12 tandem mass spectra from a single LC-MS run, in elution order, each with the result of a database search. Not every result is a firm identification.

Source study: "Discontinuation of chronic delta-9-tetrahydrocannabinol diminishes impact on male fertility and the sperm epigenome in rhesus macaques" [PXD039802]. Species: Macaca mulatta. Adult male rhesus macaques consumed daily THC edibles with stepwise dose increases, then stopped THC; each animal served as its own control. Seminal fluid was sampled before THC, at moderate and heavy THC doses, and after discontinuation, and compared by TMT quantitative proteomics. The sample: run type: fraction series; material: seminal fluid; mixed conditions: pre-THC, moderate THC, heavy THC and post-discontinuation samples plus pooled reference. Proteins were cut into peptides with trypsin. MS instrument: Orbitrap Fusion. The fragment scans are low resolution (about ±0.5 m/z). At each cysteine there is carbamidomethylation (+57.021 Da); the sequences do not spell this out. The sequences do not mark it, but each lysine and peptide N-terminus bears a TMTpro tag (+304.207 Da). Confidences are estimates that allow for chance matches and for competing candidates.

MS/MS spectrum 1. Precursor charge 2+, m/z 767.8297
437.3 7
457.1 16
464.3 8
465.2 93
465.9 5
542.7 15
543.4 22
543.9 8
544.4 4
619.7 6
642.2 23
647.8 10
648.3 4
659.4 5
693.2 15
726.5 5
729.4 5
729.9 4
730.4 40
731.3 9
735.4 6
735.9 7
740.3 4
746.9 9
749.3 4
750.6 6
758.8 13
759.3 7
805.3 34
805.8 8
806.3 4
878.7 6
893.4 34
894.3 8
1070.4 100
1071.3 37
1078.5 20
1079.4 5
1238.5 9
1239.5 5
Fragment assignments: [(1070.4, "y9"), (465.2, "b1"), (730.4, "b4"), (1071.3, "y9 M+1"), (805.3, "y6"), (893.4, "b5"), (642.2, "y5"), (1078.5, "b7"), (457.1, "y3"), (758.8, "precursor-H2O 2+"), (731.3, "b4 M+1"), (1238.5, "b8"), (894.3, "b5 M+1"), (437.3, "a1"), (1239.5, "b8 M+1"), (659.4, "b3"), (1079.4, "b7 M+1")]
Match: CPPAYGQCM[Oxidation]M, very likely, 95%
PTMs: oxidation on M9 | Formula: C57[13C]7H100N14[15N]2O19S4 | Precursor error: +2.6 ppm | Residues the ladder does not order: G6-Q7, M9-M10

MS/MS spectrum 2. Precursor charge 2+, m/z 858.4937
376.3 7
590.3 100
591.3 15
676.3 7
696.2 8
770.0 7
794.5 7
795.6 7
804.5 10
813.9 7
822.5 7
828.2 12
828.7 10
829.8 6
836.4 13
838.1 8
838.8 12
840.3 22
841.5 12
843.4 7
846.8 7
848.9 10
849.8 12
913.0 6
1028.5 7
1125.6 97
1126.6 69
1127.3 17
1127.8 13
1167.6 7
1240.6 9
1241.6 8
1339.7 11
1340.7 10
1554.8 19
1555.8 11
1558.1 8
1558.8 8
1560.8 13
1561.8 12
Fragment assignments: [(590.3, "b3"), (1125.6, "y11"), (1126.6, "y11 M+1"), (591.3, "b3 M+1"), (828.2, "y8"), (849.8, "precursor-NH3 2+"), (1339.7, "y13"), (1340.7, "y13 M+1"), (848.9, "precursor-H2O 2+"), (1240.6, "y12"), (1241.6, "y12 M+1"), (1028.5, "y10"), (376.3, "b1")]
Match: AVDPISVQQGALGR at M+1, likely, 65% or something else, long shot, 35%

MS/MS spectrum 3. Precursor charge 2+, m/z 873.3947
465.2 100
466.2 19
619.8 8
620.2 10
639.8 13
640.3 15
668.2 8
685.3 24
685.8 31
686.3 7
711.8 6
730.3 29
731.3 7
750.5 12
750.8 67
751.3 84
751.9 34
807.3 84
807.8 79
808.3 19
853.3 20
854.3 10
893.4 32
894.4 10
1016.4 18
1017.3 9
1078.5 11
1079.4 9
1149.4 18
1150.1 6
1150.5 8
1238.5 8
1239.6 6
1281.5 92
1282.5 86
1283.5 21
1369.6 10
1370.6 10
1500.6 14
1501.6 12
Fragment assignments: [(465.2, "b1"), (1281.5, "y11"), (1282.5, "y11 M+1"), (893.4, "b5"), (730.3, "b4"), (853.3, "y7"), (466.2, "b1 M+1"), (1016.4, "y8"), (1500.6, "b10"), (1501.6, "b10 M+1"), (1078.5, "b7"), (854.3, "y7 M+1"), (1370.6, "b9 M+1"), (894.4, "b5 M+1"), (1369.6, "b9"), (1079.4, "b7 M+1"), (1017.3, "y8 M+1"), (668.2, "y5"), (1238.5, "b8"), (731.3, "b4 M+1"), (1239.6, "b8 M+1")]
Match: CPPAYGQCMMLN, near certain, 99%
PTMs: only the fixed ones | Formula: C67[13C]7H117N17[15N]2O21S4 | Precursor error: +1.1 ppm | Species: Macaca mulatta | Residues the ladder does not order: P2-A4, G6-Q7, L11-N12

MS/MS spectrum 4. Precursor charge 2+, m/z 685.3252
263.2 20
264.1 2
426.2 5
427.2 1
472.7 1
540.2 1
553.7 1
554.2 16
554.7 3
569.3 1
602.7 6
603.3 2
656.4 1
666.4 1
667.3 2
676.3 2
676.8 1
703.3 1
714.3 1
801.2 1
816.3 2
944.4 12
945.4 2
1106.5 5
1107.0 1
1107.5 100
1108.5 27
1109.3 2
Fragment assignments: [(1107.5, "b6"), (1108.5, "b6 M+1"), (263.2, "y2"), (554.2, "y4"), (944.4, "b5"), (426.2, "y3"), (945.4, "b5 M+1"), (816.3, "b4"), (569.3, "b2"), (656.4, "b3"), (427.2, "y3 M+1")]
Match: TYSCQYPF, near certain, 99%
PTMs: only the fixed ones | Formula: C57[13C]7H89N11[15N]2O18S | Precursor error: +1.0 ppm | Residues the ladder does not order: T1-Y2, P7-F8

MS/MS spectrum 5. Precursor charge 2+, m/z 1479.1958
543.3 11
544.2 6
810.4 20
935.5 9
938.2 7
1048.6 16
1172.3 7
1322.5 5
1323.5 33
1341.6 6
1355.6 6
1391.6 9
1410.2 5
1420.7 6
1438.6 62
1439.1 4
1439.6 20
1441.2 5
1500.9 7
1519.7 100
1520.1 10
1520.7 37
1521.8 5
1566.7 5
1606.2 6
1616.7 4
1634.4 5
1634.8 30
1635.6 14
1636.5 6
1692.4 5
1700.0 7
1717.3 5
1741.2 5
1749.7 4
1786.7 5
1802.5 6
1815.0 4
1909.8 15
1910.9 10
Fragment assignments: [(1519.7, "y15"), (1438.6, "b10"), (1323.5, "b9"), (1634.8, "y16"), (810.4, "y8"), (1048.6, "b7"), (1909.8, "y18"), (1635.6, "y16 M+1"), (543.3, "y5"), (1910.9, "y18 M+1"), (935.5, "b6"), (1391.6, "y13"), (1420.7, "b10-H2O"), (1786.7, "b14"), (1566.7, "b12"), (1749.7, "y17"), (1616.7, "y16-H2O")]
Match: WSGQTAICDN[Deamidated]GAGYCSNPGIPIGTR, very likely, 90%
PTMs: deamidation on N10 | Formula: C119[13C]7H194N34[15N]2O42S2 | Precursor error: +0.1 ppm | Residues the ladder does not order: W1-A6, G11-A12, G13-Y14, C15-N17, P18-I20, P21-R25

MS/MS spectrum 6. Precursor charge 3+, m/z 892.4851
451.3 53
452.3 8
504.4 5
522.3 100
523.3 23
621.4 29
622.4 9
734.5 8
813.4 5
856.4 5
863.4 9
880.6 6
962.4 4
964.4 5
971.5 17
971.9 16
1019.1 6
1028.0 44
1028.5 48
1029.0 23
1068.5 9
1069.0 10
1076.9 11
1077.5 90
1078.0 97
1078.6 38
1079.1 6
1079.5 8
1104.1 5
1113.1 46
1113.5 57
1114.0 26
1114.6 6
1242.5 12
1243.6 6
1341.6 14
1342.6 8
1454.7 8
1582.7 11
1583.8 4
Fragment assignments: [(522.3, "y2"), (1078.0, "b17 2+"), (1113.5, "b18 2+"), (451.3, "y1"), (1028.5, "b16 2+"), (621.4, "y3"), (523.3, "y2 M+1"), (971.5, "b15 2+"), (1341.6, "b10"), (1242.5, "b9"), (1582.7, "b12"), (863.4, "y5"), (622.4, "y3 M+1"), (1068.5, "b17-H2O 2+"), (1454.7, "b11"), (734.5, "y4"), (1342.6, "b10 M+1"), (1079.5, "b8"), (452.3, "y1 M+1"), (1243.6, "b9 M+1"), (1019.1, "b16-H2O 2+"), (856.4, "y12 2+"), (504.4, "y2-H2O"), (1104.1, "b18-H2O 2+"), (1583.8, "b12 M+1"), (962.4, "b15-H2O 2+")]
Match: TQ[Deamidated]GGSQTNYVLQTEELVAK, toss-up, 45% or TQGGSQTN[Deamidated]YVLQTEELVAK, toss-up, 40% or something else, long shot, 15%
The peaks do not settle the modification site.

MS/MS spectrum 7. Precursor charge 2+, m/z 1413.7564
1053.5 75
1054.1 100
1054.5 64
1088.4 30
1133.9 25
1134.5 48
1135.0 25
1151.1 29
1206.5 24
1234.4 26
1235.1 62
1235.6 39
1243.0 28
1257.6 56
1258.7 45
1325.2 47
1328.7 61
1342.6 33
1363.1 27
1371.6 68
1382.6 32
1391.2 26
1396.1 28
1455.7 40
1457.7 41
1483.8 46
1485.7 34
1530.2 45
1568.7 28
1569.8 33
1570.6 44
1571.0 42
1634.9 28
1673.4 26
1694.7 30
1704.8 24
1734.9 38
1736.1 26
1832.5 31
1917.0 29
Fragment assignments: [(1257.6, "y9"), (1483.8, "y11"), (1258.7, "y9 M+1"), (1455.7, "b10"), (1569.8, "b11 M+1"), (1342.6, "b9"), (1568.7, "b11")]
Match: MVNGQEELHIISMETTSIGK at M+1, toss-up, 40% or something else, toss-up, 60%

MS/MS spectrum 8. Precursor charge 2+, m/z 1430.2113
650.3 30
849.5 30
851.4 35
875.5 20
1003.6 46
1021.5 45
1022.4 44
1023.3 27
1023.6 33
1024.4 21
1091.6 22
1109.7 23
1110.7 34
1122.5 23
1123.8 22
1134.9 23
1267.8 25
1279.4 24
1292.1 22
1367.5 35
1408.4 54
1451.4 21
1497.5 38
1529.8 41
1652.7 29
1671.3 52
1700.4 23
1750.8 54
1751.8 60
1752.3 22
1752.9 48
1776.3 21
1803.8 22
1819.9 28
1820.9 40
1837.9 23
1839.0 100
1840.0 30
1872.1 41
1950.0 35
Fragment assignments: nothing assigned
Match: unidentified

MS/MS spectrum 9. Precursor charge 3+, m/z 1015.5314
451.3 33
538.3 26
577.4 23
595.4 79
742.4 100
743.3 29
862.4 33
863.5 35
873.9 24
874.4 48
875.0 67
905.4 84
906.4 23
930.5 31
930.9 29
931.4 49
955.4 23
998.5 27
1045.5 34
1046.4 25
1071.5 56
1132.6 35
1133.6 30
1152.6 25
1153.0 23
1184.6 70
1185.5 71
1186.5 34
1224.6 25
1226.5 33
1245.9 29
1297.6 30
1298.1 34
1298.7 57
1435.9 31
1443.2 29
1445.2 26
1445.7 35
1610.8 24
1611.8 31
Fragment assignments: [(1184.6, "y8"), (931.4, "b13 2+"), (874.4, "b12 2+"), (1298.1, "b20 2+"), (1045.5, "b16 2+"), (862.4, "b5"), (451.3, "y1"), (1224.6, "b19 2+"), (1610.8, "b11"), (955.4, "y5")]
Match: EISEVFPDQ[Deamidated]FIHLGGDEVEFK, toss-up, 55% or something else, toss-up, 45%

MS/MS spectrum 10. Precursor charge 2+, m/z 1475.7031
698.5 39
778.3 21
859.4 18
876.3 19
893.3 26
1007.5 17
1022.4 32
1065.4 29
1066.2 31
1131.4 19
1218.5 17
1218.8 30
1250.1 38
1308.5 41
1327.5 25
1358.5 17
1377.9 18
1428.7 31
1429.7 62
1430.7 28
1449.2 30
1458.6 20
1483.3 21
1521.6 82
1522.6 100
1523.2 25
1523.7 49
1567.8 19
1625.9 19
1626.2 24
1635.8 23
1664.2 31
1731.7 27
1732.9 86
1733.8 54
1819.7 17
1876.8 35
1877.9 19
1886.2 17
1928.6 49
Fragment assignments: [(1521.6, "y13"), (1308.5, "y11-NH3"), (1428.7, "b10"), (1065.4, "y9"), (1731.7, "y15"), (893.3, "y7"), (778.3, "y6"), (876.3, "b4"), (1131.4, "b7"), (1218.5, "b8")]
Match: YTFCPTGSPIPVMEGDDDIEVFR at M+1, very likely, 90%
PTMs: only the fixed ones | Formula: C125[13C]7H198N28[15N]2O42S2 | Residues the ladder does not order: Y1-C4, P5-G7, P9-I10, P11-E14, G15-D16, D18-R23

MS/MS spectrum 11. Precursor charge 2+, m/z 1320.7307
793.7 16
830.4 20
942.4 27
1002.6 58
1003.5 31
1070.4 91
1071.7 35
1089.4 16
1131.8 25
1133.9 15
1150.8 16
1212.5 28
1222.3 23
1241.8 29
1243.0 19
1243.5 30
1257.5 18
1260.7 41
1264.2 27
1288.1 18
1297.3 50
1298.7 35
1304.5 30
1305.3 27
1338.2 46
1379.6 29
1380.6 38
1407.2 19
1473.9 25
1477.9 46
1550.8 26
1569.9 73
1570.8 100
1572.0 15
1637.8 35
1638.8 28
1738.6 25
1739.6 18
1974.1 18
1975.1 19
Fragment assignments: [(1070.4, "b6"), (1569.9, "y11"), (1002.6, "y6"), (1260.7, "y8"), (1637.8, "b11"), (1003.5, "y6 M+1"), (1243.5, "y8-NH3"), (1379.6, "b9"), (1638.8, "b11 M+1"), (942.4, "b5"), (1131.8, "y7"), (1975.1, "y14 M+1"), (1974.1, "y14")]
Match: VFDEFQPLVEEPQNLVK at M+1, long shot, 35% or VFDEFQ[Deamidated]PLVEEPQNLVK, long shot, 5% or something else, toss-up, 60%

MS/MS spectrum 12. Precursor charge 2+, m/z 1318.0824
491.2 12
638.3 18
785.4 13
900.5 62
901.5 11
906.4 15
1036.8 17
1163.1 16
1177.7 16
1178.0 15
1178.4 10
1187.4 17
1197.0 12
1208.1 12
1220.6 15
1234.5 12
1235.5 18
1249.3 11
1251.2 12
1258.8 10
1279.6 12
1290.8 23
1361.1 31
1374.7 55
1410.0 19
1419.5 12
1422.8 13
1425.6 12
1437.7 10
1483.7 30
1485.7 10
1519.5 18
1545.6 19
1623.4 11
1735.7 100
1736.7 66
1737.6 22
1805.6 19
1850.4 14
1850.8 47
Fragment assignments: [(1735.7, "y15"), (1736.7, "y15 M+1"), (900.5, "b4"), (1850.8, "y16"), (1361.1, "y11"), (1545.6, "b10-H2O"), (1805.6, "b12"), (1519.5, "y13"), (638.3, "b2"), (785.4, "b3"), (491.2, "b1"), (901.5, "b4 M+1")]
Match: WFFN[Deamidated]SETGECELFAYGGCR, very likely, 90%
PTMs: deamidation on N4 | Formula: C112[13C]7H164N26[15N]2O36S2 | Precursor error: +0.9 ppm | Species: Macaca mulatta | Residues the ladder does not order: S5-E6, T7-G8, E9-L12, F13-R19